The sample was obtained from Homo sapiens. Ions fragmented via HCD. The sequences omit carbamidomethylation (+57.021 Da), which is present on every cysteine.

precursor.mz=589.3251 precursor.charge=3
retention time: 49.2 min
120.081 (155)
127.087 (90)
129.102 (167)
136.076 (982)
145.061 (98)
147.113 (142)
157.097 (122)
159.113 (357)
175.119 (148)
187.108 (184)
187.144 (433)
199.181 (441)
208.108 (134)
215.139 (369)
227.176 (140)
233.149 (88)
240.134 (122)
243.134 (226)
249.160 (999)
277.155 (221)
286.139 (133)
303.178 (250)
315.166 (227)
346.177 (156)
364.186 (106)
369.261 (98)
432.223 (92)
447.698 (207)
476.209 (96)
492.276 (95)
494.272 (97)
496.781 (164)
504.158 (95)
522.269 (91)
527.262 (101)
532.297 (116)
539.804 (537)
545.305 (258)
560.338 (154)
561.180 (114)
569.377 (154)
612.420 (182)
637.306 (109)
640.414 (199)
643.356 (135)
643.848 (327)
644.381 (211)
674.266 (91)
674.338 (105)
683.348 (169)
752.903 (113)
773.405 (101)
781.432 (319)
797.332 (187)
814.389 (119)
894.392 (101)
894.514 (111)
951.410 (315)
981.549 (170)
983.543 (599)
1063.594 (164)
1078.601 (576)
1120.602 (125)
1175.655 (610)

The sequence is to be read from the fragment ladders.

Precursor neutral mass is 1764.953 Da (m/z 589.3251, charge state 3+).

y series, reading in from the C-terminus, initial value water plus a proton (19.018):
y1 175.119: +156.101 = R
y2 303.178: +128.059 = Q
y3 432.223: +129.045 = E
y4 545.305: +113.082 = L/I
y6 781.432: +236.127 = possibly H + V
y7 894.514: +113.082 = L/I
y8 981.549: +87.035 = S
y9 1078.601: +97.052 = P
y10 1175.655: +97.054 = P
Mass difference, last y ion to MH+: 590.31 = a gap (residues unknown)

Start at 1.007 (a proton) and follow the b series from the N-terminus:
b2 277.155: +276.148 = possibly L/I + Y
b3 364.186: +87.031 = S

The complement of y 1175.655 lies 227.13 from b 364.186: possibly A + R, or L/I + N, or Q + V

These singly charged ions give only part of the sequence: (276.148 Da)S(227.13 Da)PPSL(236.127 Da)LEQR. L stands for leucine or isoleucine, which have the same mass.

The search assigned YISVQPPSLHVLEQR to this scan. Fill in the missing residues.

276.148 Da is YI, whose residues add up to 276.147.
227.13 Da is VQ, whose residues add up to 227.127.
236.127 Da is HV, whose residues add up to 236.127.
Its calculated mass is 1764.952 Da, and the precursor gives 1764.953.

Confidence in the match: high, 99%
Matched peaks: 136.076: Imm-Y, 159.113: internal-SV-CO, 175.119: y1, 187.108: internal-SV, 215.139: internal-LE-CO, 243.134: internal-LE, 249.160: a2, 277.155: b2, 303.178: y2, 315.166: internal-SVQ, 346.177: b3-H2O, 364.186: b3, 432.223: y3, 539.804: y9²⁺, 545.305: y4, 643.356: y11-H2O²⁺, 643.848: y11-NH3²⁺, 781.432: y6, 894.514: y7, 981.549: y8, 1078.601: y9, 1175.655: y10